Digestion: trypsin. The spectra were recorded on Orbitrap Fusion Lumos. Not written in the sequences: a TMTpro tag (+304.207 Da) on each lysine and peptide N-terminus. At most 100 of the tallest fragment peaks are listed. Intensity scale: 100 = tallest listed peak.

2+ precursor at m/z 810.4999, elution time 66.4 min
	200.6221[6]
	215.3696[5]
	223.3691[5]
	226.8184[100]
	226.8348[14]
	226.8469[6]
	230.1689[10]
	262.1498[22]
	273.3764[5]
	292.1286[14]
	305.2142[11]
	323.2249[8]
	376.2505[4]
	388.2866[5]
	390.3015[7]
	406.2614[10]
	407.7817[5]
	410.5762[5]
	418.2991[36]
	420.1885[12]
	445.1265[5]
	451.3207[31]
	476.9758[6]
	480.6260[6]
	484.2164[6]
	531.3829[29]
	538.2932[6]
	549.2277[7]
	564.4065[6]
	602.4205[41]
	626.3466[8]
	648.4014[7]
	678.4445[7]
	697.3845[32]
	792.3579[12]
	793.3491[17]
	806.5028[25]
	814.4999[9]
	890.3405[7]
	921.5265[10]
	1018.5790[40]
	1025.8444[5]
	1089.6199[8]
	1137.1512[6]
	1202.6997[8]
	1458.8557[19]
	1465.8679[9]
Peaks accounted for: 451.3207 y(1) +K | 564.4065 y(2) +I | 678.4445 y(3) +N | 806.5028 y(5) +GA | 921.5265 y(6) +N[+0.9840] | 1018.5790 y(7) +P | 1089.6199 y(8) +A | 1202.6997 y(9) +I | 418.2991 b(1) +L | 531.3829 b(2) +I | 602.4205 b(3) +A | 814.4999 b(5) +PN[+0.9840] | 390.3015 a(1) | 305.2142 whole tag
Best hit: LIAPN[+0.9840]GANIK 99%
Modifications: deamidation on N5; Chemical formula: C61[13C]14H128N14[15N]4O20; Calculated mass: 1618.9903 Da; Precursor error: -3.1 ppm; Intensity explained: 40%; Backbone bonds with an ion: 8 of 9; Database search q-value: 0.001; Observed mass: 1618.985 Da; Order not fixed by the main ion series: G6-A7